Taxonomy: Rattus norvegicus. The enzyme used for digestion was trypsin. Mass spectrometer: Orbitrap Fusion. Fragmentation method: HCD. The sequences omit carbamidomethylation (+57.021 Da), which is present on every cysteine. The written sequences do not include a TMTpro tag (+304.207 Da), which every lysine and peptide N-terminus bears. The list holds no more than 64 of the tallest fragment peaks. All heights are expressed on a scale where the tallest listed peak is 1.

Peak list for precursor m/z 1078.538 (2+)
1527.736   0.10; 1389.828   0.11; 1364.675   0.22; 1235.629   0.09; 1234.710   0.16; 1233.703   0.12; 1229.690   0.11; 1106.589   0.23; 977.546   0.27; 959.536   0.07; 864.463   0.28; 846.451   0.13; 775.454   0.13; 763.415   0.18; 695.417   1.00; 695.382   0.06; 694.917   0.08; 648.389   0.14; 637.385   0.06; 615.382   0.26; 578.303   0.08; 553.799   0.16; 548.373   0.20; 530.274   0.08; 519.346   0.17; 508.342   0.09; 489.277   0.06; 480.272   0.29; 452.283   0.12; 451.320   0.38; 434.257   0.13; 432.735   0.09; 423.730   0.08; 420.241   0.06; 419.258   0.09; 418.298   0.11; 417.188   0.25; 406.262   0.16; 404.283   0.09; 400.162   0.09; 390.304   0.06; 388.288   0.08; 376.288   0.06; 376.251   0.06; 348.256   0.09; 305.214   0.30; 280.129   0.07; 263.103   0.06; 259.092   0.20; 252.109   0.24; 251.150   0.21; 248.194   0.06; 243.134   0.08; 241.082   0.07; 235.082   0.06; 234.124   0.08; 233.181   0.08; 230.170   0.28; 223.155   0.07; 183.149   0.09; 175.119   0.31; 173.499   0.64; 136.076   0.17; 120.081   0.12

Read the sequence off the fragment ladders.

From precursor m/z 1078.538 and charge 2+, the neutral mass comes to 2155.061 Da.

y series, read from the C-terminus, starting from water plus a proton (19.018):
y2 280.129: +261.111 = a gap that fits F + N (order open)
y3 417.188: +137.059 = H
y4 530.274: +113.086 = L/I
The whole peptide (MH+) lies 1625.79 above the last y ion, matching residues left unassigned

b series read N-terminus first; origin at a proton (1.007):
b1 406.262: +405.255 = T with the terminal +304.21
b2 519.346: +113.084 = L/I
b3 648.389: +129.043 = E
b4 763.415: +115.026 = D
b5 864.463: +101.048 = T
b6 977.546: +113.083 = L/I
b7 1106.589: +129.043 = E
b8 1235.629: +129.040 = E
b9 1364.675: +129.046 = E
b10 1527.736: +163.061 = Y

Joining the ladders at b 1527.736 and y 530.274: 99.07 = V

So far the sequence reads TLEDTLEEEYVLH[261.111], with masses in place of the unread parts. I and L are not distinguished.

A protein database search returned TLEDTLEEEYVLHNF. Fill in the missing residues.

The gap of 261.111 is NF, calculated 261.111.
The peptide's calculated mass is 2155.065 Da.

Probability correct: 99%
Fragment assignments: 280.13 [y2], 417.19 [y3], 530.27 [y4], 406.26 [b1], 519.35 [b2], 648.39 [b3], 763.42 [b4], 864.46 [b5], 977.55 [b6], 1106.59 [b7], 1235.63 [b8], 1364.68 [b9], 1527.74 [b10], 263.10 [y2-NH3], 400.16 [y3-NH3], 846.45 [b5-H2O], 959.54 [b6-H2O], 120.08 [imm. F], 136.08 [imm. Y], 305.21 [cleaved tag]